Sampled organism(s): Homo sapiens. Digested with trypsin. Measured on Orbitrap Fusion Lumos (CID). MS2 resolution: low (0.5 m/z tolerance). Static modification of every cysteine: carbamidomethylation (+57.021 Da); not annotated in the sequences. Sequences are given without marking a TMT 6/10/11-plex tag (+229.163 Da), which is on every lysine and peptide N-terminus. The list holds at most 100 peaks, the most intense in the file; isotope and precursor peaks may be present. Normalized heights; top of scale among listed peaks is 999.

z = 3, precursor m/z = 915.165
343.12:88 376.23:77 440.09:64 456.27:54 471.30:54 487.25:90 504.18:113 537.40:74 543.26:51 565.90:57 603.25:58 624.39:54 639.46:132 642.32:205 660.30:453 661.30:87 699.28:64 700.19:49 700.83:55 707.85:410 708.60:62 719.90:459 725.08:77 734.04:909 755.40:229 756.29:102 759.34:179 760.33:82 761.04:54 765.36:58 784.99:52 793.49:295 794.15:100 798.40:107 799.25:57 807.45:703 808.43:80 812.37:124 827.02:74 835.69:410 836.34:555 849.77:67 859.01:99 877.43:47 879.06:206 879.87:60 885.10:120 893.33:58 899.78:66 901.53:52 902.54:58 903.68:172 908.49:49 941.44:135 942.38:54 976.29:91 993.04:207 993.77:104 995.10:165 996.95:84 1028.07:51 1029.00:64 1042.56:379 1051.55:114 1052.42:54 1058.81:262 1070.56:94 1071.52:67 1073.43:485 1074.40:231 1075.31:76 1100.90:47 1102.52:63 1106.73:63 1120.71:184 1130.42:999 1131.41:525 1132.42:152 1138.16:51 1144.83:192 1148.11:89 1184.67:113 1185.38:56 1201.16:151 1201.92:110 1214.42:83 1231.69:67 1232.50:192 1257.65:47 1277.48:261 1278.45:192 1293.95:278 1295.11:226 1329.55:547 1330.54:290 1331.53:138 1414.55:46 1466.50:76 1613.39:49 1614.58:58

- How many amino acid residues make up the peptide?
  It has 21 residues.

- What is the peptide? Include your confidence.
  ILSVLGECLDHFGPGCVGVQK
Chance of being right: 99%

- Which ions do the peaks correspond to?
  1130.42 [y9]; 734.04 [b11++]; 807.45 [b12++]; 836.34 [b13++]; 1329.55 [b10]; 1131.41 [y9 M+1]; 1073.43 [y8]; 660.30 [y4]; 707.85 [y11++]; 1042.56 [b17++]; 1330.54 [b10 M+1]; 1277.48 [y10]; 1074.40 [y8 M+1]; 755.40 [b5]; 993.04 [b16++]; 642.32 [b4]; 1144.83 [y19++]; 1278.45 [y10 M+1]; 1120.71 [b19++]; 759.34 [y5]; 995.10 [y16++]; 1201.16 [y20++]; 941.44 [b7]; 639.46 [y10++]; 812.37 [b6]; 1051.55 [y17++]; 1184.67 [b20++]; 504.18 [y2]; 798.40 [b12-H2O++]; 756.29 [b5 M+1]; 976.29 [y7]; 487.25 [y2-NH3]; 343.12 [b1]; 661.30 [y4 M+1]; 1214.42 [b9]; 760.33 [y5 M+1]; 376.23 [y1]; 1466.50 [b11]; 603.25 [y3]; 765.36 [y12++]; 942.38 [b7 M+1]; 456.27 [b2]; 543.26 [b3]; 1100.90 [y18++]; 1414.55 [y11]

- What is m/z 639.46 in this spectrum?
  m/z 639.46 is y10++: the last 10 residues (FGPGCVGVQK), charge 2+.

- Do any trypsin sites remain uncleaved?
  No site was missed.

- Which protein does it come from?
  Poly(A) RNA polymerase, mitochondrial (MTPAP, Q9NVV4), residues 284 to 304.

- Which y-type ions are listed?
  y1, y2, y3, y4, y5, y7, y8, y9, y10, y11, y12, y16, y17, y18, y19 and y20.